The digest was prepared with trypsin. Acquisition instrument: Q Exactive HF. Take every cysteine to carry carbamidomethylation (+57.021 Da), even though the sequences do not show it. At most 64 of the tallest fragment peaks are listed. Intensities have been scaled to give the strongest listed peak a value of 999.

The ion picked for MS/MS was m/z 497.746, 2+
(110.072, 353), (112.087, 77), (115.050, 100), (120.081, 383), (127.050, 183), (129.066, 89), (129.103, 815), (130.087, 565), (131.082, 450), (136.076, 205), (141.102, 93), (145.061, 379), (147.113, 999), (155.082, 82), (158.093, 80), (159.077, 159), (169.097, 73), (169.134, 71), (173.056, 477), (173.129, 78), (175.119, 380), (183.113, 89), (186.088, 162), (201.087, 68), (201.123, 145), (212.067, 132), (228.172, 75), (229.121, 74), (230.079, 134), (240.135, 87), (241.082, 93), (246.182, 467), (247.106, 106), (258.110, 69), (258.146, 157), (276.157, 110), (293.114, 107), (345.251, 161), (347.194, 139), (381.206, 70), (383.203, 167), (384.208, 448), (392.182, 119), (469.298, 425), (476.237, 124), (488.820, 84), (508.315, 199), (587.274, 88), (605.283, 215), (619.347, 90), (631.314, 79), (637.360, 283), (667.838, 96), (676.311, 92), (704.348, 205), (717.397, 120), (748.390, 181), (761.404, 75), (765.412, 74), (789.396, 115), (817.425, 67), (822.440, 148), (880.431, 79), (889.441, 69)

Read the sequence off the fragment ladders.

The neutral mass is 993.477 Da for the 2+ precursor at m/z 497.746.

Start at 19.018 (water plus a proton) and follow the y series from the C-terminus:
y1 147.113: +128.095 = K
y2 246.182: +99.069 = V
y3 345.251: +99.069 = V
y4 508.315: +163.064 = Y
y5 637.360: +129.045 = E
y6 765.412: +128.052 = Q
y7 822.440: +57.028 = G
Gap from the last y ion to MH+: 172.04 = a gap that could be D + G

b ions read from the N-terminal end; the starting point is a proton (1.007):
b2 173.056: +172.049 = a gap that could be D + G
b3 230.079: +57.023 = G

That gives {172.049}GQEYVVK; these steps do not settle the rest.

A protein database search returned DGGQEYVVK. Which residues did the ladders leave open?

DG weighs 172.048, for the gap of 172.049.
Peptide mass: 993.477 Da (calculated).

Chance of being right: 99%
Explained peaks: 129.103 y1-18, 130.087 y1-17, 136.076 Imm-Y, 145.061 a2, 147.113 y1, 173.056 b2, 212.067 b3-18, 228.172 y2-18, 230.079 b3, 246.182 y2, 345.251 y3, 392.182 EYV internal, 508.315 y4, 619.347 y5-18, 637.360 y5, 748.390 y6-17, 765.412 y6, 822.440 y7